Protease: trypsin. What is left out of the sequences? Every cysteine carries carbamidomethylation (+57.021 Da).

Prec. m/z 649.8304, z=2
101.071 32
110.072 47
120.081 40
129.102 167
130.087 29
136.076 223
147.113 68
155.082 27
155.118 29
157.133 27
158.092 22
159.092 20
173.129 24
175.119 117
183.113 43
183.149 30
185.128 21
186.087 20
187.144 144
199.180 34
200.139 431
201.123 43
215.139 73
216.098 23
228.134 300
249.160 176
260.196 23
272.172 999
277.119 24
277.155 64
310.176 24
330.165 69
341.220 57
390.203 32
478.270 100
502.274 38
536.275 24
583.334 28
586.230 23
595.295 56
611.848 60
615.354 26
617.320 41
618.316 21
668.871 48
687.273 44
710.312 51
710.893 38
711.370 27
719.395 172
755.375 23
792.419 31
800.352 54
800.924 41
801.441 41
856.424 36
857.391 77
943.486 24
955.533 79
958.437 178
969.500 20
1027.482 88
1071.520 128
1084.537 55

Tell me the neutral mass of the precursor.
1297.646 Da, i.e. (m/z − 1.00728) × 2.

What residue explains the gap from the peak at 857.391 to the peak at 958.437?
Subtraction gives 101.046, which matches the residue mass of threonine (T) (101.048).

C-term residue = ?
That is arginine (R).

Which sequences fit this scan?
1. NIITFDAHDPR (99%)

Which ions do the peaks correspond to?
110.072 = H immonium, 120.081 = F immonium, 158.092 = y(1)-NH3, 175.119 = y(1), 187.144 = internal IT-CO, 200.139 = a(2), 215.139 = internal IT, 228.134 = b(2), 272.172 = y(2), 341.220 = b(3), 595.295 = y(5), 857.391 = y(7), 958.437 = y(8), 1027.482 = b(9), 1071.520 = y(9)

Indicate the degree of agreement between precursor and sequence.
Calculated m/z 649.8280 implies an error of +3.7 ppm.